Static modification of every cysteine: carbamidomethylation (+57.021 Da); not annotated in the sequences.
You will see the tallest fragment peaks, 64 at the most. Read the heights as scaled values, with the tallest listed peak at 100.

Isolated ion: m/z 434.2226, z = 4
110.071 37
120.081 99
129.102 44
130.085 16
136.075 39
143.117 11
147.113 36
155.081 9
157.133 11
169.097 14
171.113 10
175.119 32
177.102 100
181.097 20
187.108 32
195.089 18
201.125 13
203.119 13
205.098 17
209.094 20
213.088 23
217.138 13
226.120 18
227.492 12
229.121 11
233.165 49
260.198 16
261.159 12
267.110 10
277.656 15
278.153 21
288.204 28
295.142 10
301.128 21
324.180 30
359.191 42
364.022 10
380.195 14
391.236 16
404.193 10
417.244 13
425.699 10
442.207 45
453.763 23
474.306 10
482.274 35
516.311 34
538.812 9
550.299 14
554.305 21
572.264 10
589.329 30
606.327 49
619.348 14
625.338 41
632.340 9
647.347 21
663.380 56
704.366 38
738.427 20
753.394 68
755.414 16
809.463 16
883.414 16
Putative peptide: IDVYHYEVDIKPDK
Certainty: uncertain, 60%
Peak identities:
immonium H	110.071
y1-18	129.102
y1-17	130.085
immonium Y	136.075
y1	147.113
a2	201.125
b2	229.121
y3	359.191
y12^2	753.394
Probable second peptide in the scan: EPLGPALAHELR (3+), giving y1 175.119, y2 288.204, y3 417.244, y4 554.305, y5 625.338, y6 738.427, y7 809.463

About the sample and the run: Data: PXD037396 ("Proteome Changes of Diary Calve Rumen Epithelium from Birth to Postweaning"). The biological source of the sample is Bos taurus. Experimental condition: strain: Holstein; material: rumen epithelium. The proteins underwent trypsin digestion. Run on Q Exactive HF, fragmented with HCD.